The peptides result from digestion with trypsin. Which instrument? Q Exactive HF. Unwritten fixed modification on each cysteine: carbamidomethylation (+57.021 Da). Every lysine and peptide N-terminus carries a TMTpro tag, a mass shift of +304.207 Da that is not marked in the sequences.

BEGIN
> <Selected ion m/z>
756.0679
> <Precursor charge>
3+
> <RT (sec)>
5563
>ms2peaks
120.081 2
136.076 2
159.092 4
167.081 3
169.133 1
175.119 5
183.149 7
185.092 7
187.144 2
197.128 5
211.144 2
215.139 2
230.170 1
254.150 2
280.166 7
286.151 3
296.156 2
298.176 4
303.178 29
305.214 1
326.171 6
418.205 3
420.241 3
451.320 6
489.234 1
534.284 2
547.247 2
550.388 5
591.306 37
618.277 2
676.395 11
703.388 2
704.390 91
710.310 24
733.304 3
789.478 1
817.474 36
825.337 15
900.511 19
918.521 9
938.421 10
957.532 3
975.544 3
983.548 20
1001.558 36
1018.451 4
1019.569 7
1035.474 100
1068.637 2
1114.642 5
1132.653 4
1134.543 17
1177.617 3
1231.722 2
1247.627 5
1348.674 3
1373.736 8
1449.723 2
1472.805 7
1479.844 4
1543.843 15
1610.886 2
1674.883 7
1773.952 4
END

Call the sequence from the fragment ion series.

The neutral mass is 2265.182 Da for the 3+ precursor at m/z 756.0679.

y ladder, starting at 19.018 for water plus a proton, read from the C-terminus:
y1 175.119: +156.101 = R
y2 303.178: +128.059 = Q
y3 418.205: +115.027 = D
y4 547.247: +129.042 = E
y5 710.310: +163.063 = Y
y6 825.337: +115.027 = D
y7 938.421: +113.084 = L/I
y8 1035.474: +97.053 = P
y9 1134.543: +99.069 = V
y10 1247.627: +113.084 = L/I
y11 1348.674: +101.047 = T
y12 1449.723: +101.049 = T
Spacing between the final y ion and MH+: 816.47 = residues left unassigned

The b ions, taken from the N-terminus, build up from a proton (1.007):
b1 420.241: +419.234 = D with the terminal +304.21
b2 534.284: +114.043 = N
b3 591.306: +57.022 = G
b4 704.390: +113.084 = L/I
b5 817.474: +113.084 = L/I
b6 918.521: +101.047 = T
b7 1019.569: +101.048 = T
b8 1132.653: +113.084 = L/I
b9 1231.722: +99.069 = V

The peptide comes out as DNGILTTLVPLDYEDQR, calculated mass 2265.181 Da. The ladders do not distinguish L from I.

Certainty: secure, 99%
Annotated peaks: 175.119 -> y1 | 303.178 -> y2 | 418.205 -> y3 | 547.247 -> y4 | 710.310 -> y5 | 825.337 -> y6 | 938.421 -> y7 | 1035.474 -> y8 | 1134.543 -> y9 | 1247.627 -> y10 | 1348.674 -> y11 | 1449.723 -> y12 | 420.241 -> b1 | 534.284 -> b2 | 591.306 -> b3 | 704.390 -> b4 | 817.474 -> b5 | 918.521 -> b6 | 1019.569 -> b7 | 1132.653 -> b8 | 1231.722 -> b9 | 286.151 -> y2-NH3 | 1018.451 -> y8-NH3 | 900.511 -> b6-H2O | 1001.558 -> b7-H2O | 1114.642 -> b8-H2O | 676.395 -> a4 | 789.478 -> a5 | 169.133 -> internal VP-CO | 183.149 -> internal PL-CO | 187.144 -> internal LT-CO | 197.128 -> internal VP | 211.144 -> internal PL | 215.139 -> internal LT | 326.171 -> internal PLD | 489.234 -> internal PLDY | 618.277 -> internal PLDYE | 733.304 -> internal PLDYED | 136.076 -> imm(Y) | 305.214 -> whole tag